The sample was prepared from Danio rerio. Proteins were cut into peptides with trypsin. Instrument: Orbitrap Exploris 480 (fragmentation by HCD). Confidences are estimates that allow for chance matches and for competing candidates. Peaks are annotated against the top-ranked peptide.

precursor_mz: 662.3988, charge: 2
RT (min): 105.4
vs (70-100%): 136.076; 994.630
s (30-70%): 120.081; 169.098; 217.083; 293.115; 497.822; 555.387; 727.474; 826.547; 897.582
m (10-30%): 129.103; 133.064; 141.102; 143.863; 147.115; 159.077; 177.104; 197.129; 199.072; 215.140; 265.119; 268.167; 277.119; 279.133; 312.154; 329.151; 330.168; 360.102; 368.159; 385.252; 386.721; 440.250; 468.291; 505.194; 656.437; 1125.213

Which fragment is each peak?
147.115: y1 +K, 555.387: y5, 656.437: y6 +T, 727.474: y7 +A, 826.547: y8 +V, 897.582: y9 +A, 994.630: y10 +P, 497.822: y10++, 217.083: b2 +DT, 330.168: b3 +L, 129.103: y1-H2O, 199.072: b2-H2O, 312.154: b3-H2O, 141.102: internal-PA-CO, 169.098: internal-PA, 197.129: internal-PV, 215.140: internal-TL, 268.167: internal-PAV, 440.250: internal-PAVAT

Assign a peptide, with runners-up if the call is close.
- DTLPAVATPVVLK (secure, 99%)

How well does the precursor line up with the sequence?
The calculated m/z equals 662.3978; accordingly, the error equals +1.6 ppm.

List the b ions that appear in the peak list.
b2 and b3.

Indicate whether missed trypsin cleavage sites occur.
The peptide contains none.

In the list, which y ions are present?
y1, y5, y6, y7, y8, y9 and y10.